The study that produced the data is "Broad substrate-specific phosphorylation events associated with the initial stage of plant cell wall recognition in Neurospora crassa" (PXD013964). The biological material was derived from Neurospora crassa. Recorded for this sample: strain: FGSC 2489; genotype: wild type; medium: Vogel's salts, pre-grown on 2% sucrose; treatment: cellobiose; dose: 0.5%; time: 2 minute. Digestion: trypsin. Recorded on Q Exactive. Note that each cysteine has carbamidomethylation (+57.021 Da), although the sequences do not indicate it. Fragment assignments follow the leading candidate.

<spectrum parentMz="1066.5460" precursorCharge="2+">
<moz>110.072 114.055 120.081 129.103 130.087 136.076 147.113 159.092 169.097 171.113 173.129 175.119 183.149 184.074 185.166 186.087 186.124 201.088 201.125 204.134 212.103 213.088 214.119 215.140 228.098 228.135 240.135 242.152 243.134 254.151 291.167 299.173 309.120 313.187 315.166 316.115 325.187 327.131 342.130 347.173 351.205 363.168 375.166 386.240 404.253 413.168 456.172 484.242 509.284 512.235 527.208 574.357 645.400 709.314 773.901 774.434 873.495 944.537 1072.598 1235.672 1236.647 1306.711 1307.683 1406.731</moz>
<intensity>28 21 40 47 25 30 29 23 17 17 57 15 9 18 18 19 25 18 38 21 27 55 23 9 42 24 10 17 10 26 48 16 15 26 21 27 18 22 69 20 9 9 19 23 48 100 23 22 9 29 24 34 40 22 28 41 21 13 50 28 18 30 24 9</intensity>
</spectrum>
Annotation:
ion	m/z
y1	147.113
y2	204.134
y3	291.167
y4	404.253
y6	574.357
y7	645.400
y8	774.434
y9	873.495
y10	944.537
y12	1072.598
y13	1235.672
y14	1306.711
b2	201.125
b3	315.166
y1-H2O	129.103
y1-NH3	130.087
y2-H2O	186.124
y4-H2O	386.240
b7-H2O	709.314
a2	173.129
AVA internal	242.152
GAAV internal	299.173
DEA internal	316.115
INP internal	325.187
NPD internal	327.131
PDE internal	342.130
AYGA internal	363.168
PDEA internal	413.168
NPDE internal	456.172
PDEAV internal	512.235
Imm-Y	136.076
Assignment: SINPDEAVAYGAAVQ[Deamidated]AGILSGK (0.99)
PTMs: deamidation on Q15
Molecular formula: C93H150N24O33
Theoretical neutral mass: 2131.0797 Da
Mass error: -1.1 ppm
Backbone bonds with an ion: 14 of 21
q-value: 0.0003
Protein: non-chaperonin molecular chaperone ATPase (hsp70-2, Q7RW06)
Position in protein: 337-358
Organism: Neurospora crassa
Precursor neutral mass: 2131.077 Da
Order not shown by the fragments: S1-I2, P4-V8, G11-A12, G17-I18